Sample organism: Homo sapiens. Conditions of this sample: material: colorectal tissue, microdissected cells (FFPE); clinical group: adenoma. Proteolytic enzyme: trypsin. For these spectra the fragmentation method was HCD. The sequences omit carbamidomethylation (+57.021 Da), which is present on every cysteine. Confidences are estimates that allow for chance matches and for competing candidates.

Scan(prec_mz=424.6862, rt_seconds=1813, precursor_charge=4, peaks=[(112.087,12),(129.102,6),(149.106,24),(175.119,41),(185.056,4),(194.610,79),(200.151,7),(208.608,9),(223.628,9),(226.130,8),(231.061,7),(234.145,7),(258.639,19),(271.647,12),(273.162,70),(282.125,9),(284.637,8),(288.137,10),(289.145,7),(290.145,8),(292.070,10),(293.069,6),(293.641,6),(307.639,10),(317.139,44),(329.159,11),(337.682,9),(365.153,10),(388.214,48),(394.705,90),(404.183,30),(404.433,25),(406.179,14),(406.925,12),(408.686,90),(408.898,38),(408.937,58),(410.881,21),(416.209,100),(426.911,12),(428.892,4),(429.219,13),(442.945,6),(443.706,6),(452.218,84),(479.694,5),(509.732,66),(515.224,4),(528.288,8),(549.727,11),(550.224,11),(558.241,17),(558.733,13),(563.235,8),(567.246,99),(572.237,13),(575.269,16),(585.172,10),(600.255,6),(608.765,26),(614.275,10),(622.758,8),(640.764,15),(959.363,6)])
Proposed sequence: RCVM[+15.9949]DDDNEVRDR (confidence 0.99)
Chemical formula: C63H106N24O27S2 | Calculated monoisotopic mass: 1694.7101 Da | Error: +3.3 ppm | Share of listed intensity explained: 66% | From protein: Coatomer subunit gamma-1 (COPG1, Q9Y678) | Residues: 515-527 | Taxon: Homo sapiens | Measured neutral mass: 1694.716 Da | Residues the ladder does not order: R1-C2
Fragment assignments:
  112.087 imm. R-NH3
  175.119 y1
  208.608 b3^2+
  223.628 y3^2+
  231.061 int DD
  273.162 y4^2+
  282.125 b4^2+
  289.145 a2
  290.145 y2
  317.139 b2
  337.682 y5^2+
  388.214 a3
  394.705 y6^2+
  408.686 precursor-CH4SO^4+
  408.937 precursor-CH4SO^4+ isotope
  416.209 b3
  429.219 y3-NH3
  443.706 y7-NH3^2+
  452.218 y7^2+
  509.732 y8^2+
  528.288 y4-NH3
  558.241 y9-H2O^2+
  558.733 y9-NH3^2+
  567.246 y9^2+
  608.765 y10-CH4SO^2+
  614.275 b5-CH4SO
  640.764 y10^2+